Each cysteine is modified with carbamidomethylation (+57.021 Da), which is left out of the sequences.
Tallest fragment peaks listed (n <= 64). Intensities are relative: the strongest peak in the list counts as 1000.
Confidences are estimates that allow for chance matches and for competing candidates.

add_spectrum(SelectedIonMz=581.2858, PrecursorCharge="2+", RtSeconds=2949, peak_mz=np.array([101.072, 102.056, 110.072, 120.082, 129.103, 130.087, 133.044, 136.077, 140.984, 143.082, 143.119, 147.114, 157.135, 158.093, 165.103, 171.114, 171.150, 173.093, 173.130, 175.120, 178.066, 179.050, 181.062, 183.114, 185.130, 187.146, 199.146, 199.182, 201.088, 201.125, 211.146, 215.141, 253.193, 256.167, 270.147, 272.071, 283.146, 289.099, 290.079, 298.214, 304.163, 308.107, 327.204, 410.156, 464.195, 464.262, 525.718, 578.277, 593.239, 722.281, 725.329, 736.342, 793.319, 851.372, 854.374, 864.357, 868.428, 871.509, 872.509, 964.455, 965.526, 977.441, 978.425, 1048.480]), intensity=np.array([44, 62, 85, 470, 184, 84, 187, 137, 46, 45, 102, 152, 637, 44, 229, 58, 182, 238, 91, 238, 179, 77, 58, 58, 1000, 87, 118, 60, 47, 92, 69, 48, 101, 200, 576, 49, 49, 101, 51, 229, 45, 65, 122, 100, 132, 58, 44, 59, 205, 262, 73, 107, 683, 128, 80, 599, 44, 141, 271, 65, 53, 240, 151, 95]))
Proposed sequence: LALAAQ(+0.98)ECER, probability 99%
Chemical formula: C47H80N14O18S
Calculated monoisotopic mass: 1160.5496 Da
Share of listed intensity explained: 51%
Bond coverage: 9 of 9
Labelled peaks:
E immonium 102.06
C(cam) immonium 133.04
int. AA 143.08
a2 157.14
y1-NH3 158.09
int. AQ(+0.98)-CO 173.09
y1 175.12
b2 185.13
int. AQ(+0.98) 201.09
int. ALA 256.17
b3 298.21
y2 304.16
int. ALAA 327.20
y3 464.20
y4 593.24
y5 722.28
y6 793.32
y7 864.36
y8 977.44
y9 1048.48

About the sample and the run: Sample: Homo sapiens. Sample conditions: method: Q Exactive, LC-MS/MS. The digesting enzyme was trypsin. The fragments were produced by HCD.